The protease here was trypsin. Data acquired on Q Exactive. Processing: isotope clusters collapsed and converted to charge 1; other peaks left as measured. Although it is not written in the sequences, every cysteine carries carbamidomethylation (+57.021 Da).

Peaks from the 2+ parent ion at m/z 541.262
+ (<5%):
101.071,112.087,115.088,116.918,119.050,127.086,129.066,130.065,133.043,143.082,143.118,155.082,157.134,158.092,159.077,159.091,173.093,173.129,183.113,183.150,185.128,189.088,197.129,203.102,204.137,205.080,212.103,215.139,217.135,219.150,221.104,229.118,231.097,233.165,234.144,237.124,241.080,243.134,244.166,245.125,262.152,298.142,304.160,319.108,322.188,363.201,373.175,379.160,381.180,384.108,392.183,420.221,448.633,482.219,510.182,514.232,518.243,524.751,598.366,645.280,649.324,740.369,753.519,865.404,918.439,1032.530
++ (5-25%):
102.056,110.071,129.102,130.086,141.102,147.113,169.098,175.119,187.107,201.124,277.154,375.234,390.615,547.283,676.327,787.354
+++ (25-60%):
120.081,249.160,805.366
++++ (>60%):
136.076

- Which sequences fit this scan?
  YLEEGDLSR (0.99)

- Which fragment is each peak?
  175.119 (y1+); 262.152 (y2+); 375.234 (y3+); 547.283 (y5+); 676.327 (y6+); 805.366 (y7+); 277.154 (b2+); 158.092 (y1-NH3+); 245.125 (y2-NH3+); 237.124 (y4-NH3++); 787.354 (y7-H2O+); 249.160 (a2+); 173.129 (int. LS-CO); 183.113 (int. LS-H2O); 201.124 (int. LS); 215.139 (int. LE-CO); 229.118 (int. DL); 243.134 (int. LE); 102.056 (imm. E); 112.087 (imm. R-NH3); 136.076 (imm. Y)

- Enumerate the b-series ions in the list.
  b2.

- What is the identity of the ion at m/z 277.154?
  The ion observed at m/z 277.154 is b2+. It represents the first 2 residues (YL), charge 1+.

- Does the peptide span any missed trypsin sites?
  There are none.